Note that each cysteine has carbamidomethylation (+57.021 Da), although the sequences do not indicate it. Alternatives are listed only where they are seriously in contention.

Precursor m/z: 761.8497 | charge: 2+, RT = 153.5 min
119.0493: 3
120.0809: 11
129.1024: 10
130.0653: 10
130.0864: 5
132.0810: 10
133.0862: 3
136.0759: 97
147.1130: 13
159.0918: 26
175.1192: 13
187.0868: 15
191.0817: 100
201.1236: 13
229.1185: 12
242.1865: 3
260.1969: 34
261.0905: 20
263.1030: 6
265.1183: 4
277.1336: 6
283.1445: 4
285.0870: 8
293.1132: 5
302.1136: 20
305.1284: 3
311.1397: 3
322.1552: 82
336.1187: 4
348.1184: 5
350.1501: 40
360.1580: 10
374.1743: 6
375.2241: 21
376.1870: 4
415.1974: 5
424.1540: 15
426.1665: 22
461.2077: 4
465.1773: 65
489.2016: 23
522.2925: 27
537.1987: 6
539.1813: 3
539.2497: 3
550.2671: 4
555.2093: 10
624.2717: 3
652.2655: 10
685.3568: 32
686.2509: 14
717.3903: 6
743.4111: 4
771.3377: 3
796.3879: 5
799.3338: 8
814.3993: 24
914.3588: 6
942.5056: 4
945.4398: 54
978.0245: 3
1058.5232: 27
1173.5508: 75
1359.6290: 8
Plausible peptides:
- YWDIMEYFDLK, 0.99
Precursor error: -0.1 ppm
Share of listed intensity explained: 76%
Backbone bonds with an ion: 10 of 10
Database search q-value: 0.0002
Protein: HHIP-like protein 2 (HHIPL2, Q6UWX4)
Position in protein: 82-92
Organism: Homo sapiens
Observed mass: 1521.685 Da
Assigned peaks: 120.0809 imm F, 129.1024 y1-H2O+, 130.0864 y1-NH3+, 136.0759 imm Y, 147.1130 y1+, 159.0918 imm W, 201.1236 internal DI-CO, 229.1185 internal DI, 242.1865 y2-H2O+, 260.1969 y2+, 261.0905 internal ME, 263.1030 internal FD, 265.1183 internal EY-CO, 283.1445 internal YF-CO, 293.1132 internal EY, 302.1136 internal WD, 311.1397 internal YF, 322.1552 a2+, 350.1501 b2+, 360.1580 internal DIM, 374.1743 internal IME, 375.2241 y3+, 376.1870 internal FDL, 415.1974 internal WDI, 424.1540 internal MEY, 426.1665 internal YFD, 465.1773 b3+, 489.2016 internal DIME, 522.2925 y4+, 539.2497 internal YFDL, 555.2093 internal EYFD, 685.3568 y5+, 796.3879 y6-H2O+, 814.3993 y6+, 945.4398 y7+, 1058.5232 y8+, 1173.5508 y9+, 1359.6290 y10+

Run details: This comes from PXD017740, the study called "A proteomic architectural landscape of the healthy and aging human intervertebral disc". The sample originates from Homo sapiens. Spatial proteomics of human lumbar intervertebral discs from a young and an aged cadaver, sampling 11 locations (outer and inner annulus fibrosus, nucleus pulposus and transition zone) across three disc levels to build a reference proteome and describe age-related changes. Pulverised disc tissue extracted with 4M GuHCl, ethanol precipitated, reduced/alkylated, trypsin/LysC digested, high-pH reversed-phase fractionated into 4 fractions; nanoLC C18 50 cm, Orbitrap Fusion Lumos, positive DDA, HCD, label-free MaxQuant LFQ. Recorded for this sample: material: intervertebral disc; extract: 4M guanidine hydrochloride extract, tryptic peptides; fraction: high pH reversed-phase fraction 2. Proteins were subjected to digestion with trypsin. MS/MS on Orbitrap Fusion Lumos, fragmentation by HCD.